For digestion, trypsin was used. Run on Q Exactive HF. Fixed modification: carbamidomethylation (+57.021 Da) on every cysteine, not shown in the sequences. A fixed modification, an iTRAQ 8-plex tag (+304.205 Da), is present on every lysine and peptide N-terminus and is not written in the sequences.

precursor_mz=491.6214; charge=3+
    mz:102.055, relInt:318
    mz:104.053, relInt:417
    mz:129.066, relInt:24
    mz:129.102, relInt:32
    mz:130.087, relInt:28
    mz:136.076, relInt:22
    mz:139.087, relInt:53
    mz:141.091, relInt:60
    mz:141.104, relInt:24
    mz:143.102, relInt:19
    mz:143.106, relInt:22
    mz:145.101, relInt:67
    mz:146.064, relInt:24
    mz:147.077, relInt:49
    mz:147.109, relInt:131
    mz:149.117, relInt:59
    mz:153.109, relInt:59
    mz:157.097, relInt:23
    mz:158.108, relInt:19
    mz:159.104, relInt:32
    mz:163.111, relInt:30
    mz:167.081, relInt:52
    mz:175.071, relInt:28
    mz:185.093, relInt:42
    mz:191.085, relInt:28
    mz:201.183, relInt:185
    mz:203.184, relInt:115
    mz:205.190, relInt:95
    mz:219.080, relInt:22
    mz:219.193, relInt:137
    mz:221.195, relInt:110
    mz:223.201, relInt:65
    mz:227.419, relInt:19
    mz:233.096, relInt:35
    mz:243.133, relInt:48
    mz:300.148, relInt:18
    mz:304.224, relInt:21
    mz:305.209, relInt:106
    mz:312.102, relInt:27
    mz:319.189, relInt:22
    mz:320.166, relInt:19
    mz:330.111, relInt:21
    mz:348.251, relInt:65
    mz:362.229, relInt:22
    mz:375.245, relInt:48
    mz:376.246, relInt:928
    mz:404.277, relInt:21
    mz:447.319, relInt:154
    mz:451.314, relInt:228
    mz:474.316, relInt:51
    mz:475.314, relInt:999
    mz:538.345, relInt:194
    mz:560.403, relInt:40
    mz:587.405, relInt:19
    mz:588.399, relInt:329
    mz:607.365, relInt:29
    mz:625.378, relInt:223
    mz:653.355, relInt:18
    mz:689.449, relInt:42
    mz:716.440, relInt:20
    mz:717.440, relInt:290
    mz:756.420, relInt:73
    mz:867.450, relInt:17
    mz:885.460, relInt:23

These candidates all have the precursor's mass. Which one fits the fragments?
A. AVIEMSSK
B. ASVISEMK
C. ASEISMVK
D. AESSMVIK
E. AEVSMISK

Selected: A, AVIEMSSK. b and y ions that find a matching peak: 9 for A, 2 for B, 2 for C, 2 for D and 3 for E.

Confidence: 0.99
What each peak is: 475.314 b2, 376.246 b1, 104.053 Imm-M, 588.399 b3, 102.055 Imm-E, 717.440 b4, 451.314 y1, 625.378 y3, 538.345 y2, 447.319 a2, 305.209 tag ion, 756.420 y4, 348.251 a1, 147.077 internal SS-CO, 243.133 internal IE, 689.449 a4, 560.403 a3, 607.365 y3-H2O, 175.071 internal SS, 191.085 internal MS-CO, 885.460 y5, 219.080 internal MS, 867.450 y5-H2O